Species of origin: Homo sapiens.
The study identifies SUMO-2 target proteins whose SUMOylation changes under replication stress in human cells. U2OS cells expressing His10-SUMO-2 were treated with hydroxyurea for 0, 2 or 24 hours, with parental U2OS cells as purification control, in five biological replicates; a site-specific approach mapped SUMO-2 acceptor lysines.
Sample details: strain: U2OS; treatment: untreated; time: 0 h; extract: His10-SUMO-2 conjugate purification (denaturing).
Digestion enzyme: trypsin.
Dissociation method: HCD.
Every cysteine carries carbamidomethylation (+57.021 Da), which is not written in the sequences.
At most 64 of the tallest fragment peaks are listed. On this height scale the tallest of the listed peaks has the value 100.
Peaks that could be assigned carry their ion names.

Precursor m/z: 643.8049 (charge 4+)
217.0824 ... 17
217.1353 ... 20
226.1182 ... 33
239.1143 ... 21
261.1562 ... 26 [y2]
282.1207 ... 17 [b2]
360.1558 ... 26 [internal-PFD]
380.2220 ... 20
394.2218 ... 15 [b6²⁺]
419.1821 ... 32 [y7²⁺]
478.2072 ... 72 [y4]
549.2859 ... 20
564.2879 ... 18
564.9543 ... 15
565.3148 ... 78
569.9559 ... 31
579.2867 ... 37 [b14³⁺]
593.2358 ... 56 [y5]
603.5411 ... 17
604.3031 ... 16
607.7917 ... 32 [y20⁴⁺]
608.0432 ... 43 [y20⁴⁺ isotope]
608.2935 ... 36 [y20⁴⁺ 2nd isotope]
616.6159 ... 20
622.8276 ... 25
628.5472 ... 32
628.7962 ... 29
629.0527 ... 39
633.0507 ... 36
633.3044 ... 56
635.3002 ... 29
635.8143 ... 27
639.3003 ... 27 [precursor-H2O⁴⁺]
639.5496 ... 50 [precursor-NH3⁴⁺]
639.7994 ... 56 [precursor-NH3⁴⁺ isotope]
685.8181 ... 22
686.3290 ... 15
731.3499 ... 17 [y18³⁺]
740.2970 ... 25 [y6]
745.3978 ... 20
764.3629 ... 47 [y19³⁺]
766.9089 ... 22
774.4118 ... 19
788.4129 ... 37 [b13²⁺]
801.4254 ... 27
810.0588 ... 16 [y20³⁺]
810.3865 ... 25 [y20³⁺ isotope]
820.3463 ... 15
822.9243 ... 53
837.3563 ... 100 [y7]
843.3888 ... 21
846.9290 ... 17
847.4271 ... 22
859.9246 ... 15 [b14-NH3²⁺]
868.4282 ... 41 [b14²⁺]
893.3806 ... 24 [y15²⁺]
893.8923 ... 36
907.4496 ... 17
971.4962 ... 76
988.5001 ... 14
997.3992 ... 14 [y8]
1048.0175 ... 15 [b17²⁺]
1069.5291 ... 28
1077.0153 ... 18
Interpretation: (+43.01)-THVRIHTGDRPYVCPFDGCNK
Confidence: firm, 99%
Mods: carbamylation on the N-terminus
Chemical formula: C109H166N36O33S2
Theoretical neutral mass: 2571.1859 Da
Share of listed intensity explained: 46%
Backbone bonds with an ion: 10 of 20
Protein: Transcriptional repressor protein YY1 (YY1, P25490)
Observed mass: 2571.190 Da
Residues the ladder does not order: R4-H6, T7-V13, G18-C19, N20-K21